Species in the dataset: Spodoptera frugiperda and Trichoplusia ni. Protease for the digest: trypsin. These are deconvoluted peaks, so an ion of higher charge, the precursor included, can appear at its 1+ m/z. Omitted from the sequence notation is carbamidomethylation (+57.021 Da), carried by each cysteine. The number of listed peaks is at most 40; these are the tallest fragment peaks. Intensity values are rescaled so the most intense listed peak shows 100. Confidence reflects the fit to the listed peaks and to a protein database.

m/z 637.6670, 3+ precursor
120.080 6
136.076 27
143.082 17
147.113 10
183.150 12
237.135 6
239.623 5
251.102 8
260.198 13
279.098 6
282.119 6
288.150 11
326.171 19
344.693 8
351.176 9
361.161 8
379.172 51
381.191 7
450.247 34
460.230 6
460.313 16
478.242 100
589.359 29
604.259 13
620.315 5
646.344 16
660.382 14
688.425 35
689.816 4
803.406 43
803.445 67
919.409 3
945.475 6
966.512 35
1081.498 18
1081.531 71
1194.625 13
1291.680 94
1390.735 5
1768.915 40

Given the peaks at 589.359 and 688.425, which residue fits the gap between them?
The spacing comes out at 99.066. That corresponds to valine (V), residue mass 99.068.

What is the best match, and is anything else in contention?
AAPGSHVPLDYDVESILK - firm

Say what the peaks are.
136.076 is Imm-Y, 143.082 is b2, 147.113 is y1, 237.135 is int. HV, 251.102 is int. DY-CO, 260.198 is y2, 279.098 is int. DY, 282.119 is int. GSH, 326.171 is int. PLD, 379.172 is int. PGSH, 381.191 is int. GSHV, 460.313 is y4, 478.242 is int. PGSHV, 589.359 is y5, 604.259 is int. PLDYD, 620.315 is b7, 646.344 is y11^2+, 688.425 is y6, 803.445 is y7, 945.475 is b10, 966.512 is y8, 1081.531 is y9, 1194.625 is y10, 1291.680 is y11, 1390.735 is y12, 1768.915 is y16

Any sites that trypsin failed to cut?
The peptide contains none.

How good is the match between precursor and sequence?
Compared with the calculated m/z (637.6668), the error amounts to +0.3 ppm.